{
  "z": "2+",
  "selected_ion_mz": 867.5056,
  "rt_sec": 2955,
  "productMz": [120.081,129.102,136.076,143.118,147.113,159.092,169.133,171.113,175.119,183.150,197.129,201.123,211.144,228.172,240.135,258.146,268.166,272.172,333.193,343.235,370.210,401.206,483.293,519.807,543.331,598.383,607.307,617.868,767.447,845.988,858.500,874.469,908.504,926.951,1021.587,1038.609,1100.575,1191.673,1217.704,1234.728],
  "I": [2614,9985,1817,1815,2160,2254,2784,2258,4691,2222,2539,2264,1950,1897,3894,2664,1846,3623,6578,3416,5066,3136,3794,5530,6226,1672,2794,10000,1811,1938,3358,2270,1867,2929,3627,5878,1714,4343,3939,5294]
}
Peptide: KLIDDLKHEVPIWK 90%
Elemental formula: C82H132N20O21; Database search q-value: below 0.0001; Measured neutral mass: 1732.997 Da
Identified fragments: 129.102 [y1-H2O], 147.113 [y1], 159.092 [Imm-W], 333.193 [y2], 543.331 [y4], 858.500 [p-H2O²⁺], 908.504 [y7], 1191.673 [b10]

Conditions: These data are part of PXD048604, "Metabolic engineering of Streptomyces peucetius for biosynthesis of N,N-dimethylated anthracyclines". Sample origin: Streptomyces peucetius subsp. caesius. Peptides were produced with trypsin as the protease. Fragmentation by HCD; spectra measured on Q Exactive HF.